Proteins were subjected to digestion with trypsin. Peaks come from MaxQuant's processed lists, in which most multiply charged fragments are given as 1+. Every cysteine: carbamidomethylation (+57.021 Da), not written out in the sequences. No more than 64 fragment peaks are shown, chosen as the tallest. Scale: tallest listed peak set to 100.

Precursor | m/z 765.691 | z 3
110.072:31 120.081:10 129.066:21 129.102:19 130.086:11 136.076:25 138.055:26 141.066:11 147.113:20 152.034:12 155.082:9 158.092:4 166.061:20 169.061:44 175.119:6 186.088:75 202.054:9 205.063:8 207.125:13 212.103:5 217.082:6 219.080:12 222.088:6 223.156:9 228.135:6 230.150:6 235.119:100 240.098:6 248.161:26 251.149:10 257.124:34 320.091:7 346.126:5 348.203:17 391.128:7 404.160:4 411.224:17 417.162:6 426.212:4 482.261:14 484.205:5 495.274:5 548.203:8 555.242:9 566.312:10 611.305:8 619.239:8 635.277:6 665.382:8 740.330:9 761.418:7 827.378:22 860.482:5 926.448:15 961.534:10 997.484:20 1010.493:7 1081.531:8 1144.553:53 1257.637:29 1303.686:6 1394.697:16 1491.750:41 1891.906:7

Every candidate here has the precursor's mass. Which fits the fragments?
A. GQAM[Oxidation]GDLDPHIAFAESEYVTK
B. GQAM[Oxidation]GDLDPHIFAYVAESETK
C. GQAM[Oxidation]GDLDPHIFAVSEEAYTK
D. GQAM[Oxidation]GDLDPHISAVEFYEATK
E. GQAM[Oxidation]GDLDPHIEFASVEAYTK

C; GQAM[Oxidation]GDLDPHIFAVSEEAYTK.

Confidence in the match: very high, 98%
Fragment annotation: 110.072 (imm. H), 120.081 (imm. F), 129.102 (y1-H2O), 130.086 (y1-NH3), 136.076 (imm. Y), 147.113 (y1), 158.092 (a2), 169.061 (b2-NH3), 186.088 (b2), 205.063 (internal M[Oxidation]G), 207.125 (internal PH-CO), 217.082 (internal SE), 219.080 (internal AM[Oxidation]), 223.156 (internal HI-CO), 230.150 (y2-H2O), 235.119 (internal PH), 240.098 (b3-NH3), 248.161 (y2), 251.149 (internal HI), 257.124 (b3), 320.091 (internal M[Oxidation]GD), 346.126 (internal SEE), 348.203 (internal PHI), 391.128 (internal AM[Oxidation]GD), 404.160 (b4), 411.224 (y3), 417.162 (internal SEEA), 482.261 (y4), 495.274 (internal PHIF), 566.312 (internal PHIFA), 611.305 (y5), 665.382 (internal PHIFAV), 827.378 (y7), 926.448 (y8), 997.484 (y9), 1144.553 (y10), 1257.637 (y11), 1394.697 (y12), 1491.750 (y13), 1891.906 (y17)